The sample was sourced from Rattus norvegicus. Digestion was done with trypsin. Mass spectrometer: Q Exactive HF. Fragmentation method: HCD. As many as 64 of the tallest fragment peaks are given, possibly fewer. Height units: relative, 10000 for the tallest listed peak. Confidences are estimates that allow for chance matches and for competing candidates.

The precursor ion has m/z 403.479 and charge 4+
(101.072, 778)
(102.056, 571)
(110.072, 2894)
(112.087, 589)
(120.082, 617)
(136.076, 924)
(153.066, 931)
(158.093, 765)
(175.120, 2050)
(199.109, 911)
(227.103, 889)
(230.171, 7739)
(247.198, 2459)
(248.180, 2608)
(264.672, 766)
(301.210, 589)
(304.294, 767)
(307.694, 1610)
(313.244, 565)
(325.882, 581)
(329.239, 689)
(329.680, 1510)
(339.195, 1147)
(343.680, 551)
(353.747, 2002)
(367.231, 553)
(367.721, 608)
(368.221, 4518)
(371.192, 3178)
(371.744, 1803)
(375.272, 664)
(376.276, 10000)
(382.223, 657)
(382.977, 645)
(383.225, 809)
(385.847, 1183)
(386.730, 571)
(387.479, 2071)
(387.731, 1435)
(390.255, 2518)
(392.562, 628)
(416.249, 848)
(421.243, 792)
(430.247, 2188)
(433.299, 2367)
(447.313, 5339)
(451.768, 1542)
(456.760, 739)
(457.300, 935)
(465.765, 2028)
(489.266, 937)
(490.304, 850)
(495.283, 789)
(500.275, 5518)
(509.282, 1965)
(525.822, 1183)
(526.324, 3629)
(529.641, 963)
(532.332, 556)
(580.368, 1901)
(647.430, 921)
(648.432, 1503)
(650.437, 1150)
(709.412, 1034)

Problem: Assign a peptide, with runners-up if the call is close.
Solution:
1) [TMT6plex]-RLDSASASM[Oxidation]AK[TMT6plex] - 99%

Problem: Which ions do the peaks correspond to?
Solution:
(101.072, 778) [?]
(102.056, 571) [?]
(110.072, 2894) [?]
(112.087, 589) [Imm-R-NH3]
(120.082, 617) [?]
(136.076, 924) [?]
(153.066, 931) [?]
(158.093, 765) [?]
(175.120, 2050) [?]
(199.109, 911) [?]
(227.103, 889) [?]
(230.171, 7739) [tag ion]
(247.198, 2459) [?]
(248.180, 2608) [?]
(264.672, 766) [?]
(301.210, 589) [?]
(304.294, 767) [?]
(307.694, 1610) [b3^2]
(313.244, 565) [?]
(325.882, 581) [?]
(329.239, 689) [?]
(329.680, 1510) [?]
(339.195, 1147) [?]
(343.680, 551) [?]
(353.747, 2002) [?]
(367.231, 553) [?]
(367.721, 608) [?]
(368.221, 4518) [?]
(371.192, 3178) [?]
(371.744, 1803) [?]
(375.272, 664) [?]
(376.276, 10000) [y1]
(382.223, 657) [?]
(382.977, 645) [?]
(383.225, 809) [?]
(385.847, 1183) [?]
(386.730, 571) [b5^2]
(387.479, 2071) [parent-CH4SO^4]
(387.731, 1435) [parent-CH4SO^4 iso1]
(390.255, 2518) [?]
(392.562, 628) [?]
(416.249, 848) [?]
(421.243, 792) [b6-H2O^2]
(430.247, 2188) [b6^2]
(433.299, 2367) [?]
(447.313, 5339) [y2]
(451.768, 1542) [?]
(456.760, 739) [b7-H2O^2]
(457.300, 935) [?]
(465.765, 2028) [b7^2]
(489.266, 937) [?]
(490.304, 850) [?]
(495.283, 789) [?]
(500.275, 5518) [b8-H2O^2]
(509.282, 1965) [b8^2]
(525.822, 1183) [?]
(526.324, 3629) [?]
(529.641, 963) [?]
(532.332, 556) [?]
(580.368, 1901) [?]
(647.430, 921) [?]
(648.432, 1503) [?]
(650.437, 1150) [?]
(709.412, 1034) [?]

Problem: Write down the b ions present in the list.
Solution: b3, b5, b6, b7 and b8.